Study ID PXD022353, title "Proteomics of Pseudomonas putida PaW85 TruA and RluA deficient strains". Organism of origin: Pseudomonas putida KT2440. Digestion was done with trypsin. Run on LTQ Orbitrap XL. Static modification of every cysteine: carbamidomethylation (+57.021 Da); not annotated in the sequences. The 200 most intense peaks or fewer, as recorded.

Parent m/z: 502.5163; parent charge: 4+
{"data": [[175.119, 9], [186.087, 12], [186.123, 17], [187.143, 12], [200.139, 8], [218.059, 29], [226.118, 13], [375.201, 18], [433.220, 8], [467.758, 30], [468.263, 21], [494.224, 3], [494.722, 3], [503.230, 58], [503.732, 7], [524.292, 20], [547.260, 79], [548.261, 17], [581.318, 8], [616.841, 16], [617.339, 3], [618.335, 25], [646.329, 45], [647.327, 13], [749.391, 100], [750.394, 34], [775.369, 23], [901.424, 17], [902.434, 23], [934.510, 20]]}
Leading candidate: REFNVEANIGKPQVSYR - 99%
Modifications: none | Theoretical neutral mass: 2006.0334 Da | Precursor error: +1.4 ppm | Share of listed intensity explained: 74% | Backbone bonds with an ion: 8 of 16 | Protein's organism: Pseudomonas putida | Precursor neutral mass: 2006.036 Da | Order not fixed by the main ion series: R1-F3, N8-I9, G10-K11, P12-Y16
Assigned peaks: 175.119 y1, 186.087 int AN, 186.123 int GK, 226.118 int PQ, 375.201 y6 2+, 433.220 b3, 467.758 y8 2+, 468.263 y8 2+ isotope, 547.260 b4, 548.261 b4 isotope, 581.318 y10 2+, 616.841 y11 2+, 617.339 y11 2+ isotope, 618.335 a5, 646.329 b5, 647.327 b5 isotope, 749.391 y6, 750.394 y6 isotope, 775.369 b6, 934.510 y8